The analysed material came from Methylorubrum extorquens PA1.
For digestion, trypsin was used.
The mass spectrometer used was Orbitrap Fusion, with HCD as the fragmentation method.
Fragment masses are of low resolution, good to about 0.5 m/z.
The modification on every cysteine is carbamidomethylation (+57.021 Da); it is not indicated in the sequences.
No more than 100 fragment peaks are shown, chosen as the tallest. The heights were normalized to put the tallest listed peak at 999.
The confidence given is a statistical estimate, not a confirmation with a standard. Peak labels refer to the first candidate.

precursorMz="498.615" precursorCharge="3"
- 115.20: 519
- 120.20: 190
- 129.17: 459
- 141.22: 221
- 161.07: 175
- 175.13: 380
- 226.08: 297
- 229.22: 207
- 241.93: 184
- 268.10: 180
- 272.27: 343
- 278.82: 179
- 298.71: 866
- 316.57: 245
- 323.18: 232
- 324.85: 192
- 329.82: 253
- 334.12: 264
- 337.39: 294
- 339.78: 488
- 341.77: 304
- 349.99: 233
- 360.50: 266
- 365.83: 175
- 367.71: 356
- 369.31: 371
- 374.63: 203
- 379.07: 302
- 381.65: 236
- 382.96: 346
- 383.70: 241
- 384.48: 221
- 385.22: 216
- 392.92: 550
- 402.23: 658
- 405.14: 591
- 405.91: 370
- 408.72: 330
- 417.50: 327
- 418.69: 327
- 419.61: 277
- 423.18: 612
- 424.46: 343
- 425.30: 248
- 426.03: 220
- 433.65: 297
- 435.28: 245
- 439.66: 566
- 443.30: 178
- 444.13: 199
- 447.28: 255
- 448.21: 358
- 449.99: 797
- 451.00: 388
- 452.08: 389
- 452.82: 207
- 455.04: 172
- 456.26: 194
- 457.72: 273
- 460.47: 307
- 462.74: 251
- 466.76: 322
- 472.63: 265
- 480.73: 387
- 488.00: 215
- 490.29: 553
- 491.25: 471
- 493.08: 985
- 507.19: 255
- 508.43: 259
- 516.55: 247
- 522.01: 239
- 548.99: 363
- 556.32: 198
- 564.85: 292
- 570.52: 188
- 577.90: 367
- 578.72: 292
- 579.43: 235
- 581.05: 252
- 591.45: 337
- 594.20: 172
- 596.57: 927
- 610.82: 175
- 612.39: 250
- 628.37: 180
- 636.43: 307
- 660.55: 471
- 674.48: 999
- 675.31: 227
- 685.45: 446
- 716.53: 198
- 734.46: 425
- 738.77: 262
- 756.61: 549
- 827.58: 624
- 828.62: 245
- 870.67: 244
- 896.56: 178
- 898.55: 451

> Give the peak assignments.
mz,ion
129.17,a_1+
175.13,y_1+
278.82,b_5++
379.07,b_7++
402.23,y_3+
449.99,b_9++
493.08,prec-H2O+++
548.99,y_11++
556.32,b_5+
579.43,y_5-NH3+
596.57,y_5+
660.55,b_13++
685.45,b_6+
756.61,b_7+
827.58,b_8+
828.62,b_8+ isotope
898.55,b_9+

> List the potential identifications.
* RLQASEAAAPPARR, 99%

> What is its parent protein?
Glycosyltransferase 2-like domain-containing protein (TK0001_3659, A0A2N9ASD8), residues 214 to 227 (other genes whose proteins hold it: 1).

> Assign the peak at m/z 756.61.
m/z 756.61, ion b_7+, the first 7 residues (RLQASEA), charge 1+.